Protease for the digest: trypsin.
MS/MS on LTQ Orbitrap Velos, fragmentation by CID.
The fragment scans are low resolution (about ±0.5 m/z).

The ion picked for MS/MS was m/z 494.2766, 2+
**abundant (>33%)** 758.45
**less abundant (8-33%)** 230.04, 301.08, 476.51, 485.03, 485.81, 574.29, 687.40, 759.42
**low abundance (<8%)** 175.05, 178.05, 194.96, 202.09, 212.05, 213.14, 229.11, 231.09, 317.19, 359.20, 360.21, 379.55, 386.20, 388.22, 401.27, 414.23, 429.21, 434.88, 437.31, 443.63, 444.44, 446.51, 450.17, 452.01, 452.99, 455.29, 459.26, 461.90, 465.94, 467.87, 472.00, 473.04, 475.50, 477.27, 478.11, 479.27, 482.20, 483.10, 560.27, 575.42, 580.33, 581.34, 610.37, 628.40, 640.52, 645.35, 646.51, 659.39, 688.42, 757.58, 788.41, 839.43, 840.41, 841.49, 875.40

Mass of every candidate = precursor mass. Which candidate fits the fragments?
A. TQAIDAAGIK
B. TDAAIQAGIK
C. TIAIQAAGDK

A (TQAIDAAGIK). Matched b and y ions stand at 12 for A, 7 for B and 3 for C.

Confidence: 0.99
Peak annotations: b2-H2O (212.05), b2 (230.04), b3 (301.08), a4 (386.20), b4 (414.23), y5 (459.26), prec-H2O^2 (485.03), y6 (574.29), y6 M+1 (575.42), y7 (687.40), y7 M+1 (688.42), y8 (758.45), y8 M+1 (759.42), b9 (841.49)